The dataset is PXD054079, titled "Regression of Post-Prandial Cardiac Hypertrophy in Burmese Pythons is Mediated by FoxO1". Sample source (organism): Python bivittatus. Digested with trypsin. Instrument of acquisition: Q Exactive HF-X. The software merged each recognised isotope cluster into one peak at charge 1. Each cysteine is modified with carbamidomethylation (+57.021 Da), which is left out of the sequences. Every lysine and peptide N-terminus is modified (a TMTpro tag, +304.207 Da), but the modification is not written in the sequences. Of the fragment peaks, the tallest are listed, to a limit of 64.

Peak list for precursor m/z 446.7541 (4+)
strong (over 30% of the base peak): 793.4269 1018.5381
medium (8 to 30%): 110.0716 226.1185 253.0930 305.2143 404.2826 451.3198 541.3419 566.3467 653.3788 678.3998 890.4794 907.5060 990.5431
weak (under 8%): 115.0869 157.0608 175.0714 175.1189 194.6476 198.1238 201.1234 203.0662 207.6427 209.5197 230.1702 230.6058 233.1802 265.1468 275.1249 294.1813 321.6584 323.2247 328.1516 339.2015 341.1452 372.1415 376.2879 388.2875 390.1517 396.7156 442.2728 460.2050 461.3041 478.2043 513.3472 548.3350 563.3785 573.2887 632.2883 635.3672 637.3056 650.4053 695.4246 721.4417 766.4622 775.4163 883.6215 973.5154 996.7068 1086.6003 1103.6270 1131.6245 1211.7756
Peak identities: {"imm H": 110.07, "int. SD-28": 175.07, "int. PQ-28": 198.12, "int. LS": 201.12, "int. SD": 203.07, "int. PQ": 226.12, "int. HD": 253.09, "b4(3+)": 265.15, "int. HH": 275.12, "intact tag": 305.21, "int. PQL": 339.20, "int. DPQ": 341.15, "a1": 376.29, "int. HHD": 390.15, "b1": 404.28, "y1": 451.32, "int. HDPQ": 478.20, "a2": 513.35, "b2": 541.34, "y2-18": 548.34, "y2": 566.35, "y3-18": 635.37, "a3": 650.41, "y3": 653.38, "b3": 678.40, "y4": 766.46, "b4-18": 775.42, "b4": 793.43, "b5": 890.48, "a6": 990.54, "b6": 1018.54, "a7": 1103.63, "b7": 1131.62}
Interpretation: VHHDPQLSDK
Assignment confidence: 99%
Elemental formula: C66[13C]14H128N18[15N]4O23
Monoisotopic mass: 1782.9874 Da
Error: -0.0 ppm
Explained intensity: 81%
Bonds covered: 9 of 9
Organism: Python bivittatus
Precursor neutral mass: 1782.987 Da